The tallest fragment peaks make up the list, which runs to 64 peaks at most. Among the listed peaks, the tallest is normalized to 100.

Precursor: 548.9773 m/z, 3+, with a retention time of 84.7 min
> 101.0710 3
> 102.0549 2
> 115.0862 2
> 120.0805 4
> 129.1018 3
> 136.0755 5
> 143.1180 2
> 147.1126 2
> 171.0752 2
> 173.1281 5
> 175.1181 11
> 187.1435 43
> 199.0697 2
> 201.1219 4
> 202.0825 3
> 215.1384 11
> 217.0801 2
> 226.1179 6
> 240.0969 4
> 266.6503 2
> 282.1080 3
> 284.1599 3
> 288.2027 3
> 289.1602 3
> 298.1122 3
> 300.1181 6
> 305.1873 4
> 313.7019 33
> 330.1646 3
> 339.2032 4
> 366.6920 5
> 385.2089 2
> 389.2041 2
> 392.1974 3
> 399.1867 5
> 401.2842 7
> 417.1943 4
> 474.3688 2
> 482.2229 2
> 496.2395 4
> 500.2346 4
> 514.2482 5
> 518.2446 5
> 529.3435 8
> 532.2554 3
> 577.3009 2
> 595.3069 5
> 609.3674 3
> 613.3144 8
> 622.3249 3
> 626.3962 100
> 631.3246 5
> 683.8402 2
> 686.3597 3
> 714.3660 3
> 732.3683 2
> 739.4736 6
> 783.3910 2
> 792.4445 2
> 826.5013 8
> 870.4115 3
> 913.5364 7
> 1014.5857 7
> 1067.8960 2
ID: TIDTTVTSSLPQLIR - very high
Chemical formula: C71H125N19O25
Calculated mass: 1643.9094 Da
Explained intensity: 75%
Backbone bonds with an ion: 12 of 14
Observed mass: 1643.910 Da
Order taken from the database: T1-I2
Marked peaks:
> 101.0710 3 Imm-Q
> 102.0549 2 none
> 115.0862 2 none
> 120.0805 4 none
> 129.1018 3 none
> 136.0755 5 none
> 143.1180 2 none
> 147.1126 2 none
> 171.0752 2 none
> 173.1281 5 internal TV-CO
> 175.1181 11 y1
> 187.1435 43 a2
> 199.0697 2 internal DT-H2O
> 201.1219 4 internal TV
> 202.0825 3 none
> 215.1384 11 b2
> 217.0801 2 internal DT
> 226.1179 6 internal PQ
> 240.0969 4 none
> 266.6503 2 none
> 282.1080 3 none
> 284.1599 3 none
> 288.2027 3 y2
> 289.1602 3 none
> 298.1122 3 none
> 300.1181 6 none
> 305.1873 4 y5-NH3²⁺
> 313.7019 33 y5²⁺
> 330.1646 3 b3
> 339.2032 4 internal LPQ
> 366.6920 5 none
> 385.2089 2 none
> 389.2041 2 none
> 392.1974 3 none
> 399.1867 5 none
> 401.2842 7 y3
> 417.1943 4 internal DTTV
> 474.3688 2 none
> 482.2229 2 none
> 496.2395 4 none
> 500.2346 4 none
> 514.2482 5 b5-H2O
> 518.2446 5 none
> 529.3435 8 y4
> 532.2554 3 b5
> 577.3009 2 none
> 595.3069 5 none
> 609.3674 3 y5-NH3
> 613.3144 8 b6-H2O
> 622.3249 3 none
> 626.3962 100 y5
> 631.3246 5 b6
> 683.8402 2 none
> 686.3597 3 none
> 714.3660 3 b7-H2O
> 732.3683 2 b7
> 739.4736 6 y6
> 783.3910 2 none
> 792.4445 2 none
> 826.5013 8 y7
> 870.4115 3 none
> 913.5364 7 y8
> 1014.5857 7 y9
> 1067.8960 2 none

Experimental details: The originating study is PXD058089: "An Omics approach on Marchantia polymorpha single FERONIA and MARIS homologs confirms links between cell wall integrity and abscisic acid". Organism of origin: Marchantia polymorpha. Experimental condition: run type: fraction series; material: thallus with rhizoids; pooled conditions: Tak-1, Tak-2, Mpfer-1, Mpmri-1; extract: strong cation exchange fractionation; fraction: SCX fraction 6. The proteins had been digested by trypsin. Run on Q Exactive Plus, fragmented with HCD.